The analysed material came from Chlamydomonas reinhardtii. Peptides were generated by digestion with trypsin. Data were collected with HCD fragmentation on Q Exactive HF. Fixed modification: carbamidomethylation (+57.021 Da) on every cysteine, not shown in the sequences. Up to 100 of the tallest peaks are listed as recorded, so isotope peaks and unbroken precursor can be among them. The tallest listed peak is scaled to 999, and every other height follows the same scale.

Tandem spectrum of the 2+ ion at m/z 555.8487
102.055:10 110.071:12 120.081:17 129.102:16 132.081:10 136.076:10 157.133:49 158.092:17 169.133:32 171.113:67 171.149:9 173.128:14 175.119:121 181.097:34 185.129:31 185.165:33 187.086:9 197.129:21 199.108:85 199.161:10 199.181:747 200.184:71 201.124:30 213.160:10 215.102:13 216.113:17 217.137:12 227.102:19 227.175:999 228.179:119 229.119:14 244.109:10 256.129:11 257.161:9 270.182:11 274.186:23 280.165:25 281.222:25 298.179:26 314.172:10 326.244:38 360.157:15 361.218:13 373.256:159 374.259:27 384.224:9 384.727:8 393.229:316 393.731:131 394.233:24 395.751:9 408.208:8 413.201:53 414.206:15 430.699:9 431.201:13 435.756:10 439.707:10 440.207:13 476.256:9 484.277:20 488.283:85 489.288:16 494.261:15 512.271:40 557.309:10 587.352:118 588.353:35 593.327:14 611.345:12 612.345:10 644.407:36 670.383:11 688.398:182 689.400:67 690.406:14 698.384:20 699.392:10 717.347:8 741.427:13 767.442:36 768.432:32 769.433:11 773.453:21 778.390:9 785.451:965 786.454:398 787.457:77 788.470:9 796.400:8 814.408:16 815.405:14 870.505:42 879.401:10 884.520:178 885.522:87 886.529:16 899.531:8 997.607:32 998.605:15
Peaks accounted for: 175.119 is y1 | 274.186 is y2 | 373.256 is y3 | 488.283 is y4 | 587.352 is y5 | 688.398 is y6 | 785.451 is y7 | 393.229 is y7 2+ | 884.520 is y8 | 997.607 is y9 | 227.175 is b2 | 326.244 is b3 | 158.092 is y1-NH3 | 257.161 is y2-NH3 | 670.383 is y6-H2O | 767.442 is y7-H2O | 768.432 is y7-NH3 | 384.224 is y7-H2O 2+ | 199.181 is a2 | 169.133 is internal VP-CO | 171.113 is internal PT-CO | 173.128 is internal TV-CO | 181.097 is internal PT-H2O | 185.165 is internal LV-CO | 197.129 is internal VP | 199.108 is internal PT | 201.124 is internal TV | 213.160 is internal LV | 215.102 is internal VD | 280.165 is internal VPT-H2O | 298.179 is internal VPT | 314.172 is internal VDV | 413.201 is internal PTVD | 512.271 is internal PTVDV | 200.184 is a2 iso1 | 228.179 is b2 iso1 | 374.259 is y3 iso1 | 384.727 is y7-H2O 2+ iso1 | 393.731 is y7 2+ iso1 | 394.233 is y7 2+ iso2 | 414.206 is internal PTVD iso1 | 489.288 is y4 iso1 | 588.353 is y5 iso1 | 689.400 is y6 iso1 | 690.406 is y6 iso2 | 769.433 is y7-NH3 iso1 | 786.454 is y7 iso1 | 787.457 is y7 iso2 | 885.522 is y8 iso1 | 886.529 is y8 iso2 | 998.605 is y9 iso1
Candidate: ILVPTVDVVR, confident
Calculated mass: 1109.6808 Da; Matched intensity: 89%; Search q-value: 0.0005; Observed mass: 1109.683 Da; Residues the ladder does not order: none